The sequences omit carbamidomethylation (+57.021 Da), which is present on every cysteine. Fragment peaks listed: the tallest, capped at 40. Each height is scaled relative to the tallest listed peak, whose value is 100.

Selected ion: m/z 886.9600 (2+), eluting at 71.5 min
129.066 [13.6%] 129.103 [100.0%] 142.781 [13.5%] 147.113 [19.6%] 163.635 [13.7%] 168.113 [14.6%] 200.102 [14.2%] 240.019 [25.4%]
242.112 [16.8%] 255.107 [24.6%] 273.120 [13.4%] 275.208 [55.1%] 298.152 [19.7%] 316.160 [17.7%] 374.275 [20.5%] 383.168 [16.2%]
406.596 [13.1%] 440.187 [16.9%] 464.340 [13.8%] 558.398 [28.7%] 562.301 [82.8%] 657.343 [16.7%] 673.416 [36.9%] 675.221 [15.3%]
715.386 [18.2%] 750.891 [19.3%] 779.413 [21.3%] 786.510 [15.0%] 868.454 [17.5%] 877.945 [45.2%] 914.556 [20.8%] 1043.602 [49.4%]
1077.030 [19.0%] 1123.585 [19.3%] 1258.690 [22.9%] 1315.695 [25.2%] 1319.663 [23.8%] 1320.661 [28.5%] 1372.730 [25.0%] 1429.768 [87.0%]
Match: AGSGAGGGGSAEQLDALVKK
Probability correct: 99%
Competing matches: none
Calculated monoisotopic mass: 1771.9064 Da; Precursor mass error: -0.6 ppm; Share of listed intensity explained: 62%; Bond coverage: 14 of 19; Source protein: Glutaredoxin-related protein 5, mitochondrial (GLRX5, Q86SX6); Species: Homo sapiens
Peaks accounted for: 147.113 [y1], 275.208 [y2], 374.275 [y3], 558.398 [y5], 673.416 [y6], 786.510 [y7], 914.556 [y8], 1043.602 [y9], 1258.690 [y12], 1372.730 [y14], 1429.768 [y15], 715.386 [y15^2+], 750.891 [y16^2+], 779.413 [y17^2+], 129.066 [b2], 273.120 [b4], 129.103 [y1-18], 255.107 [b4-18], 383.168 [b6-18], 440.187 [b7-18], 877.945 [prec-18^2+]

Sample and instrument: Origin (species): Homo sapiens. Experimental condition: material: cultured cells; method: SILAC triplex (light, medium, heavy), Q Exactive HCD DDA; mixed cell types: embryonic stem cells, embryonic stem cell-derived MSC, bone marrow-derived MSC; extract: nuclear protein fraction; fraction: 6. Fragmentation was carried out by HCD.